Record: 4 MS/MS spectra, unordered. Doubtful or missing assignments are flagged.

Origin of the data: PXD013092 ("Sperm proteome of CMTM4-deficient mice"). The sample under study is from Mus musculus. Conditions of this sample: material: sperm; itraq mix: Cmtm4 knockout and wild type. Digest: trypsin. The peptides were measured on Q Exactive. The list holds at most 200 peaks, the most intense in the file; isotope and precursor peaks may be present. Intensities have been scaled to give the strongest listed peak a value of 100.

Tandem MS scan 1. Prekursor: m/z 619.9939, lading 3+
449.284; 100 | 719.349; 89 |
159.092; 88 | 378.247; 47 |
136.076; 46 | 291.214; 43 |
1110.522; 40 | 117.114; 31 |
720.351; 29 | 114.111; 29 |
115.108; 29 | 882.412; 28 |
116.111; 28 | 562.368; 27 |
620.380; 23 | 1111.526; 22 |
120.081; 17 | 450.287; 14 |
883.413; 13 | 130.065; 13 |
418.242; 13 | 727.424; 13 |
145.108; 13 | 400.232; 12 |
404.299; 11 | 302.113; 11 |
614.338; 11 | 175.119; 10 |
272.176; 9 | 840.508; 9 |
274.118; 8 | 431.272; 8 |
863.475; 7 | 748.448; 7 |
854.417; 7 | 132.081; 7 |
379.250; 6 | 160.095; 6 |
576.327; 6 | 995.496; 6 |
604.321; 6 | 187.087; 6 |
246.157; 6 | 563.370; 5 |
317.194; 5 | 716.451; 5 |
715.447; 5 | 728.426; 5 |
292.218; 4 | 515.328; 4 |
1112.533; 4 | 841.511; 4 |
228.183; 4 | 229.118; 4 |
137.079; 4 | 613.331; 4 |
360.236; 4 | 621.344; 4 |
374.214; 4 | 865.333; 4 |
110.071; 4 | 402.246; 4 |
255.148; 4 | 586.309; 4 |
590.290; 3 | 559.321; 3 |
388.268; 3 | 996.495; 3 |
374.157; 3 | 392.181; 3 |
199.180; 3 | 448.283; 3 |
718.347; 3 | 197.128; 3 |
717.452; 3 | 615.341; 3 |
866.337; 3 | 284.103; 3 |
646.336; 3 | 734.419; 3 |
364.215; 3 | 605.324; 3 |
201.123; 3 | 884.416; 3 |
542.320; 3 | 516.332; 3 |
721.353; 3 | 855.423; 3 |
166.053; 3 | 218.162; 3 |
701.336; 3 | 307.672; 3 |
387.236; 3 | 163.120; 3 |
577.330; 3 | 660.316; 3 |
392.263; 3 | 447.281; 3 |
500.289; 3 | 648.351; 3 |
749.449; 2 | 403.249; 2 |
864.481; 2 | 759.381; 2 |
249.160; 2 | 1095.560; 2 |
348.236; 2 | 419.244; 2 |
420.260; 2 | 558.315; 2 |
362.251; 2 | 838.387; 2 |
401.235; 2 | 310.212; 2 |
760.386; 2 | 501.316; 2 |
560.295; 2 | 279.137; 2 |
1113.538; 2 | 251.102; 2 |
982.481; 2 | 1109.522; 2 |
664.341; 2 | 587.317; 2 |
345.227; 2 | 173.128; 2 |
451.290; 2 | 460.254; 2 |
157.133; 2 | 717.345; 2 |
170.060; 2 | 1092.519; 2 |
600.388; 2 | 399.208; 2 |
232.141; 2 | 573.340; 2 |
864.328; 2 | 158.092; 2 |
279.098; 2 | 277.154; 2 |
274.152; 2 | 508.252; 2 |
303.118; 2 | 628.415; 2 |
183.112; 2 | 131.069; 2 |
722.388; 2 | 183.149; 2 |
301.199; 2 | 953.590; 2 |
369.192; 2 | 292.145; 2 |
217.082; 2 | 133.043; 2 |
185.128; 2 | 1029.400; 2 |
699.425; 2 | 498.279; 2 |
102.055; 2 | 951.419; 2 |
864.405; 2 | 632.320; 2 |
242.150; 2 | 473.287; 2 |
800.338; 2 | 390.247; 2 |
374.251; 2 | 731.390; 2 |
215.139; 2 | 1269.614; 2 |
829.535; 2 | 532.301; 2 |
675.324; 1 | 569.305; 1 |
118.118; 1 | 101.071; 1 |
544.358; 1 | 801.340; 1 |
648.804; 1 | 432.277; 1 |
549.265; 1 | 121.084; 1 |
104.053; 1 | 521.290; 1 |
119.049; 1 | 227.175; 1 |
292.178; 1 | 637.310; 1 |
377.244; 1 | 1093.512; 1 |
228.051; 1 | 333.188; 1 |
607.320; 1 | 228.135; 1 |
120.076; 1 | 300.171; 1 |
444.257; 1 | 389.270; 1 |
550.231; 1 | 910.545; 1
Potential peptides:
#1 (+144.10)-SIVDYILM(+15.99)DPMEK(+144.10), low
#2 (+144.10)-SIVDYILMDPM(+15.99)EK(+144.10), low
Labelled peaks, taking the likeliest candidate: 136.08 [immonium Y], 291.21 [y1], 117.11 [reporter ion], 114.11 [reporter ion], 115.11 [reporter ion], 116.11 [reporter ion], 145.11 [tag ion], 292.22 [y1 13C], 137.08 [immonium Y 13C], 402.25 [y2-H2O], 559.32 [b4], 648.35 [y4], 420.26 [y2], 345.23 [b2], 232.14 [b1], 722.39 [b5], 102.06 [immonium E], 118.12 [reporter ion 13C], 104.05 [immonium M]

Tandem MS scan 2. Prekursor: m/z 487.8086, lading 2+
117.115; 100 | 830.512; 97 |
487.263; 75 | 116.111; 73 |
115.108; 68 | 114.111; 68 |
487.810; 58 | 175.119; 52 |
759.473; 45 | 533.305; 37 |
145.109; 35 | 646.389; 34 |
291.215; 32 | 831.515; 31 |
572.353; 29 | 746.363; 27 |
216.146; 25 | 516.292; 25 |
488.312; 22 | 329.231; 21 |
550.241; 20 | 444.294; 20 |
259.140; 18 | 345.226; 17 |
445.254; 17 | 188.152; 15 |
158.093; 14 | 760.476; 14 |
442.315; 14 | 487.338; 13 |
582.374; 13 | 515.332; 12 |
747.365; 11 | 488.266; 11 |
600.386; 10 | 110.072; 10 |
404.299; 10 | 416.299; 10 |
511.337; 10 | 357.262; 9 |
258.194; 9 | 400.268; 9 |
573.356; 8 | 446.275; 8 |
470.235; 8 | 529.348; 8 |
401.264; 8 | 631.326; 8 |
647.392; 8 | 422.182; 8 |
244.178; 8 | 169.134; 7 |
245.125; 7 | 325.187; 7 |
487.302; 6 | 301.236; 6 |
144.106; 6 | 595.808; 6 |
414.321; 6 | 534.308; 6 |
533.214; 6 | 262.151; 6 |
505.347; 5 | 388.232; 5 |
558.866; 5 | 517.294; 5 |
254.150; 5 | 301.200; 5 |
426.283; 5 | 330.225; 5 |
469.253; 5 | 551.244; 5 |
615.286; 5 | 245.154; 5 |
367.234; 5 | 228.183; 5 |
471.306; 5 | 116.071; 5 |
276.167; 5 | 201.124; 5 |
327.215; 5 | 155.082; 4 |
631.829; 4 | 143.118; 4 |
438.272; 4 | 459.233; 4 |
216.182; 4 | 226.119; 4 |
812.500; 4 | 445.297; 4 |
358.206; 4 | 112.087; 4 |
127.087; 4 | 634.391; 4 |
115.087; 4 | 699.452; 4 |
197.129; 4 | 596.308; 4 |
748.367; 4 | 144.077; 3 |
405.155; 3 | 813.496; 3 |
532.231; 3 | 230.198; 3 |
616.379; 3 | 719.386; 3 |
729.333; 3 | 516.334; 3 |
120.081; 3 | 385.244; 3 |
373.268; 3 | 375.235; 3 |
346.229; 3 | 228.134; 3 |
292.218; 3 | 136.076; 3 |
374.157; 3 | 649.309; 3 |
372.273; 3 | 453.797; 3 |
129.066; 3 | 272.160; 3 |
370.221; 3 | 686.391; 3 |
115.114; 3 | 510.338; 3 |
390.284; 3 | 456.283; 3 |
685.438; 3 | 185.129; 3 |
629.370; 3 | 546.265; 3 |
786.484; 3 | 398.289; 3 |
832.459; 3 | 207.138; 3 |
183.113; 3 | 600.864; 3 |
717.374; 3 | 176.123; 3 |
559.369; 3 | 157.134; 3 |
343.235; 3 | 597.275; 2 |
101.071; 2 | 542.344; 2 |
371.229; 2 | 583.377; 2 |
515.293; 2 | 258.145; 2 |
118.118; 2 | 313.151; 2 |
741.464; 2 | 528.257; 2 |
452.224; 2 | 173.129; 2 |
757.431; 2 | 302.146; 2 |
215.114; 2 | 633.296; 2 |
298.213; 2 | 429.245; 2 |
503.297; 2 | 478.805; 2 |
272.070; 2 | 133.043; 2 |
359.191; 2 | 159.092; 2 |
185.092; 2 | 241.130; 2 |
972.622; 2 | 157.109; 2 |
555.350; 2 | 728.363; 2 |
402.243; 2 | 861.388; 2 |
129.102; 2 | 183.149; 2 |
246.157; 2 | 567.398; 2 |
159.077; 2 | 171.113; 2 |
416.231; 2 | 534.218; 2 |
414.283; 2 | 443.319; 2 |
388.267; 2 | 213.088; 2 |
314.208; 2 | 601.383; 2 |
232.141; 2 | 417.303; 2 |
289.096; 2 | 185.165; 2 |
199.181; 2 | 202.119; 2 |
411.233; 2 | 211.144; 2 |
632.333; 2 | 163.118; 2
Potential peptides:
#1 (+144.10)-ALLSAVTR, very high
Elemental formula: C40[13C]3H79N12[15N]O12 | Order not shown by the fragments: none
Labelled peaks: 117.12 [reporter ion], 116.11 [reporter ion], 115.11 [reporter ion], 114.11 [reporter ion], 487.81 [p^2], 175.12 [y1], 759.47 [y7], 533.31 [y5], 145.11 [tag ion], 646.39 [y6], 216.15 [b1], 488.31 [p^2 13C], 329.23 [b2], 259.14 [y2-NH3], 188.15 [a1], 158.09 [y1-NH3], 760.48 [y7 13C], 442.32 [b3], 582.37 [b5-H2O], 600.39 [b5], 511.34 [b4-H2O], 446.28 [y4], 529.35 [b4], 647.39 [y6 13C], 301.24 [a2], 414.32 [a3], 534.31 [y5 13C], 254.15 [internal LSA-H2O], 276.17 [y2], 358.21 [y3-NH3], 112.09 [immonium R-NH3], 699.45 [b6], 385.24 [internal LLSA], 375.24 [y3], 272.16 [internal LSA], 115.11 [reporter ion], 176.12 [y1 13C], 371.23 [internal LSAV], 583.38 [b5-H2O 13C], 515.29 [y5-H2O], 258.15 [internal SAV], 118.12 [reporter ion 13C], 741.46 [y7-H2O], 429.25 [y4-NH3], 478.81 [p-H2O^2], 359.19 [internal SAVT], 157.11 [y1-H2O], 443.32 [b3 13C], 314.21 [internal LLS]

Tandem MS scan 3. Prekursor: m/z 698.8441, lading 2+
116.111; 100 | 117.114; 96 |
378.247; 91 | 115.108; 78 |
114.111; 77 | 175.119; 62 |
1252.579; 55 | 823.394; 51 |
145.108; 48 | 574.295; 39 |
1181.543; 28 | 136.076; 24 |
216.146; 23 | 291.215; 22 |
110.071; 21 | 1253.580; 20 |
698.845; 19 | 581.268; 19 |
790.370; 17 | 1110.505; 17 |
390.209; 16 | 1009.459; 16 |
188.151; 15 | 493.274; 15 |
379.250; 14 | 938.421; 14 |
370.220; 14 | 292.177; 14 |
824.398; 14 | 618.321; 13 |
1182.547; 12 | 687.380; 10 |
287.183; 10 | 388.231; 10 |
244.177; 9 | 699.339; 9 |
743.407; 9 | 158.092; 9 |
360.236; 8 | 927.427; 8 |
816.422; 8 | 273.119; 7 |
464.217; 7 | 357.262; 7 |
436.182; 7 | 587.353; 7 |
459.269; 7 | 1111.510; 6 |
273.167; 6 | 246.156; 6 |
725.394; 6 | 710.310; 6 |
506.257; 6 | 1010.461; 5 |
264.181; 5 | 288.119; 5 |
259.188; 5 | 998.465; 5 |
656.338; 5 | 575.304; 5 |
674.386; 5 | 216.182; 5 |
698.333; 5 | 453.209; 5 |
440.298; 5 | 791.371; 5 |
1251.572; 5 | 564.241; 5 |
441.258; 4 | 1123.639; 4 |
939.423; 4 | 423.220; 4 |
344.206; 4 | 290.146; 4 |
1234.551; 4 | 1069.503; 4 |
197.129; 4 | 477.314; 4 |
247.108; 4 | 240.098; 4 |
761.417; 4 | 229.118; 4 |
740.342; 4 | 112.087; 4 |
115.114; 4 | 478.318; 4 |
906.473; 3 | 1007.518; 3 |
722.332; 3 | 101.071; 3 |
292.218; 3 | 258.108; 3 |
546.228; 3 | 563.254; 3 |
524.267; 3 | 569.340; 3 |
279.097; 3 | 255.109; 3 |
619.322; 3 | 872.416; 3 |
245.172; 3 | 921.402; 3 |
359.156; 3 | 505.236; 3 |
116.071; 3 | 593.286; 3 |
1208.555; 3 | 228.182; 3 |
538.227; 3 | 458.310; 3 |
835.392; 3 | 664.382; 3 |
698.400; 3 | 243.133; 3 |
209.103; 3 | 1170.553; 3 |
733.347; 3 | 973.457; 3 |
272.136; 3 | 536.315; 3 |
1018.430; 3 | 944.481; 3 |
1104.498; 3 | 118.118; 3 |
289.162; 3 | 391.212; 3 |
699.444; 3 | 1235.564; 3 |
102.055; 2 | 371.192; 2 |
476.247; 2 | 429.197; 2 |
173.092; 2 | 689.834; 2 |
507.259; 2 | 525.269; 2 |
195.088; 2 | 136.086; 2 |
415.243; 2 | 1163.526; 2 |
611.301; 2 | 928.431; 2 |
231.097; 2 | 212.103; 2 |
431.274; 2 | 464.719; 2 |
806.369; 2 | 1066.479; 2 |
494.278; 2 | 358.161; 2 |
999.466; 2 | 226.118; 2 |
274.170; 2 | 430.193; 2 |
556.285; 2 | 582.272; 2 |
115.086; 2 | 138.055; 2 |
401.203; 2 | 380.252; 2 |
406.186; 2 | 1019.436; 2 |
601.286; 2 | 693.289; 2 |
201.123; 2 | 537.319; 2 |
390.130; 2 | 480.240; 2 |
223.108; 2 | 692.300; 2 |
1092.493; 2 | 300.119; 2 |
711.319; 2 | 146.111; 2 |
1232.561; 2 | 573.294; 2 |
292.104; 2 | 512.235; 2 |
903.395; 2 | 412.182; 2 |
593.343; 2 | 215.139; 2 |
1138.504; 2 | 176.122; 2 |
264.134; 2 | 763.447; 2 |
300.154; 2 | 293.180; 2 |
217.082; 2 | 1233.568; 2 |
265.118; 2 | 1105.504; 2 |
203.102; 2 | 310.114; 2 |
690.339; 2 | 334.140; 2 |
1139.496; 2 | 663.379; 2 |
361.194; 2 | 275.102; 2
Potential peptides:
#1 (+144.10)-AATADLEQYDR, very high
Elemental formula: C56[13C]3H93N16[15N]O22 | Order not shown by the fragments: none
Labelled peaks: 116.11 [reporter ion], 117.11 [reporter ion], 115.11 [reporter ion], 114.11 [reporter ion], 175.12 [y1], 823.39 [y6], 145.11 [tag ion], 574.30 [b5], 1181.54 [y10], 136.08 [immonium Y], 216.15 [b1], 698.85 [p^2], 581.27 [y4], 1110.51 [y9], 1009.46 [y8], 188.15 [a1], 938.42 [y7], 370.22 [b3-H2O], 824.40 [y6 13C], 1182.55 [y10 13C], 687.38 [b6], 287.18 [b2], 388.23 [b3], 158.09 [y1-NH3], 360.24 [a3], 816.42 [b7], 273.12 [y2-NH3], 436.18 [y3-NH3], 459.27 [b4], 1111.51 [y9 13C], 710.31 [y5], 1010.46 [y8 13C], 288.12 [internal TAD], 259.19 [a2], 453.21 [y3], 564.24 [y4-NH3], 441.26 [b4-H2O], 939.42 [y7 13C], 290.15 [y2], 240.10 [internal EQ-H2O], 229.12 [internal DL], 112.09 [immonium R-NH3], 115.11 [reporter ion], 101.07 [immonium Q], 258.11 [internal EQ], 563.25 [y4-H2O], 279.10 [internal YD], 921.40 [y7-NH3], 359.16 [internal ATAD], 505.24 [y8^2], 243.13 [internal LE], 272.14 [y2-H2O], 944.48 [b8], 118.12 [reporter ion 13C], 102.06 [immonium E], 371.19 [internal LEQ], 429.20 [internal ADLE], 173.09 [internal AT], 689.83 [p-H2O^2], 1163.53 [y10-H2O], 431.27 [a4], 806.37 [y6-NH3], 358.16 [internal DLE], 556.29 [b5-H2O], 582.27 [y4 13C], 401.20 [internal TADL], 693.29 [y5-NH3], 201.12 [internal DL-CO], 692.30 [y5-H2O], 1092.49 [y9-H2O], 711.32 [y5 13C], 146.11 [tag ion 13C], 215.14 [internal LE-CO], 176.12 [y1 13C], 300.15 [internal ADL], 690.34 [p-H2O^2 13C]

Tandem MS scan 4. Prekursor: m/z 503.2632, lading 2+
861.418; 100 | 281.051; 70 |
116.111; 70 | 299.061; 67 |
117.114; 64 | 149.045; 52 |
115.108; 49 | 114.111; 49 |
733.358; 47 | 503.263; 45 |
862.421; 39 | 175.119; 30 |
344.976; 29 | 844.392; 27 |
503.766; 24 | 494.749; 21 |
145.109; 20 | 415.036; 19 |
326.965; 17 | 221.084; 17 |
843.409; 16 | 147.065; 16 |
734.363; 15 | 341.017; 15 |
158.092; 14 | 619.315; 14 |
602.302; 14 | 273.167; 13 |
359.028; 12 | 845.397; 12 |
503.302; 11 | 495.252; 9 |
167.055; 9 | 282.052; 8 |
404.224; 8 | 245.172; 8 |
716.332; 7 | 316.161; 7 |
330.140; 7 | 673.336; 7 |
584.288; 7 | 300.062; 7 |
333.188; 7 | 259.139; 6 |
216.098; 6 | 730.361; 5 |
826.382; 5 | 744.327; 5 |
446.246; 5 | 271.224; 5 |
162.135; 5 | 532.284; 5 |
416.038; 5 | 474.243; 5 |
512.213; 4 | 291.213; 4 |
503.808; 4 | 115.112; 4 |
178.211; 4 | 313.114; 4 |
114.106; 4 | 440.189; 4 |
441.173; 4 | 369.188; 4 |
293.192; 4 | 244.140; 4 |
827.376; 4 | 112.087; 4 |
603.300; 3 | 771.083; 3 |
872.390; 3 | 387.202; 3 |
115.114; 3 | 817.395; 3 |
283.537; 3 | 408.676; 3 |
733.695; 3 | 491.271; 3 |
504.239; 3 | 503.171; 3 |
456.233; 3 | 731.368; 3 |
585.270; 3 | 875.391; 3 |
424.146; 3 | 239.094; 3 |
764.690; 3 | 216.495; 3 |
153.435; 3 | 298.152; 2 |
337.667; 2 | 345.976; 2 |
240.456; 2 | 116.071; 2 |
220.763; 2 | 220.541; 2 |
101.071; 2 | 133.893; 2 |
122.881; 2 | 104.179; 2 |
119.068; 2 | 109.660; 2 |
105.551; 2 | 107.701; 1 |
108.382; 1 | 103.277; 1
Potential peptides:
#1 (+144.10)-QNSQAGTR, very high
Elemental formula: C36[13C]3H68N15[15N]O15 | Order not shown by the fragments: none
Labelled peaks: 116.11 [reporter ion], 117.11 [reporter ion], 115.11 [reporter ion], 114.11 [reporter ion], 733.36 [y7], 503.26 [p^2], 175.12 [y1], 503.77 [p^2 13C], 494.75 [p-NH3^2], 145.11 [tag ion], 734.36 [y7 13C], 158.09 [y1-NH3], 619.32 [y6], 602.30 [b4], 273.17 [b1], 495.25 [p-NH3^2 13C], 404.22 [y4], 245.17 [a1], 716.33 [y7-NH3], 316.16 [y3-NH3], 330.14 [internal NSQ], 673.34 [b5], 584.29 [b4-H2O], 333.19 [y3], 259.14 [y2-NH3], 730.36 [b6], 446.25 [a3], 532.28 [y5], 474.24 [b3], 115.11 [reporter ion], 114.11 [reporter ion], 112.09 [immonium R-NH3], 603.30 [b4 13C], 387.20 [y4-NH3], 115.11 [reporter ion], 456.23 [b3-H2O], 731.37 [b6 13C], 585.27 [b4-NH3], 101.07 [immonium Q]